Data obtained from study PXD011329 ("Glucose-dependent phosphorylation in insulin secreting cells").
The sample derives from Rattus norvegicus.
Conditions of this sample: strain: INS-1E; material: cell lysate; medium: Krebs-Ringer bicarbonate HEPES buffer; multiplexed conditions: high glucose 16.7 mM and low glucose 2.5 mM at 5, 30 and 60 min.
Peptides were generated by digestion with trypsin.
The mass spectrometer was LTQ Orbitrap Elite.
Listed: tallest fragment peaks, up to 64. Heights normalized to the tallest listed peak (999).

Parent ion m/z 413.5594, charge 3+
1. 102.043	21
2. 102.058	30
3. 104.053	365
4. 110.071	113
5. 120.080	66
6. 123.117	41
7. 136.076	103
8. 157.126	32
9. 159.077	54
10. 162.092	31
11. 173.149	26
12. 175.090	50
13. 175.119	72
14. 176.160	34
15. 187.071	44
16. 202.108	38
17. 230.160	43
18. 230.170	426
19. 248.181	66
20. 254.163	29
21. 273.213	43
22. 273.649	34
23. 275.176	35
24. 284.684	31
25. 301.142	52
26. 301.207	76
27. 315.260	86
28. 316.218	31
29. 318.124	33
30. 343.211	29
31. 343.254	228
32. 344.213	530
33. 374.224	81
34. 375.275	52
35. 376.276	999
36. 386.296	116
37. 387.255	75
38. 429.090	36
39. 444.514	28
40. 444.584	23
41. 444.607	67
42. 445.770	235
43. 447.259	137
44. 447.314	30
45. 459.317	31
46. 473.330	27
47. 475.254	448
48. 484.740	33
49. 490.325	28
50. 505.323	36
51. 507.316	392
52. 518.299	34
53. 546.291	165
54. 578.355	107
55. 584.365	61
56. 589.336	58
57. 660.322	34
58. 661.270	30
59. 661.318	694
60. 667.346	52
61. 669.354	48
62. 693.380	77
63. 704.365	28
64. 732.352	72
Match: (+229.16)-NMADAMK(+229.16)
How sure: near certain
Modifications: a TMT 6/10/11-plex tag on the N-terminus and a TMT 6/10/11-plex tag on K7
Error: -0.1 ppm
Backbone bonds with an ion: 6 of 6
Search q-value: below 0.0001
Species: Rattus norvegicus
Observed mass: 1237.656 Da
Residues the ladder does not order: none
Peak identities:
- immonium M, 104.053
- int(AD-CO), 159.077
- int(AD), 187.071
- intact tag, 230.170
- y2(2+), 254.163
- a1, 316.218
- b1, 344.213
- y1, 376.276
- a2, 447.259
- b2, 475.254
- y2, 507.316
- a3, 518.299
- b3, 546.291
- y3, 578.355
- b4, 661.318
- y4, 693.380
- a5, 704.365
- b5, 732.352